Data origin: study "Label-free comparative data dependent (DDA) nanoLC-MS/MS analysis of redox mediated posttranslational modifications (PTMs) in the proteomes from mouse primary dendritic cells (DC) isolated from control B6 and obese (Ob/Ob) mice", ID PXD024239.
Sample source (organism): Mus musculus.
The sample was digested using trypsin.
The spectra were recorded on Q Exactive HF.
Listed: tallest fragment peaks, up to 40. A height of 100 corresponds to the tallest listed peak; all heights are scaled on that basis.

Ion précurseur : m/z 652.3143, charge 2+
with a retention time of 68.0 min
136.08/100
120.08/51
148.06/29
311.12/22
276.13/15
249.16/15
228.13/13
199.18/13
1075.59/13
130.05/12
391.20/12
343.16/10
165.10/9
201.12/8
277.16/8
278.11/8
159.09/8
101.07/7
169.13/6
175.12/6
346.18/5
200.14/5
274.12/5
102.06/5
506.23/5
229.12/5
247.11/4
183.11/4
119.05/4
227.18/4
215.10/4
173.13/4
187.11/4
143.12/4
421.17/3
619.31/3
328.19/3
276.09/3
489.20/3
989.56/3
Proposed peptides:
#1 LYNLDVFQYE, 98%
Precursor mass error: +0.6 ppm; Explained intensity: 78%; Bonds covered: 5 of 9; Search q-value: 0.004; Protein match: Neutral alpha-glucosidase AB (Ganab, Q8BHN3); Measured neutral mass: 1302.614 Da
Marked peaks:
136.08/100 "imm(Y)"
120.08/51 "imm(F)"
148.06/29 "y(1)"
311.12/22 "y(2)"
276.13/15 "FQ internal"
249.16/15 "a(2)"
228.13/13 "NL internal"
199.18/13 "n/a"
1075.59/13 "n/a"
130.05/12 "y(1)-H2O"
391.20/12 "b(3)"
343.16/10 "NLD internal"
165.10/9 "n/a"
201.12/8 "LD-CO internal"
277.16/8 "b(2)"
278.11/8 "YN internal"
159.09/8 "n/a"
101.07/7 "imm(Q)"
169.13/6 "n/a"
175.12/6 "n/a"
346.18/5 "n/a"
200.14/5 "NL-CO internal"
274.12/5 "n/a"
102.06/5 "imm(E)"
506.23/5 "YNLD internal"
229.12/5 "LD internal"
247.11/4 "n/a"
183.11/4 "n/a"
119.05/4 "n/a"
227.18/4 "n/a"
215.10/4 "DV internal"
173.13/4 "n/a"
187.11/4 "DV-CO internal"
143.12/4 "n/a"
421.17/3 "y(3)-H2O"
619.31/3 "b(5)"
328.19/3 "LDV internal"
276.09/3 "n/a"
489.20/3 "n/a"
989.56/3 "n/a"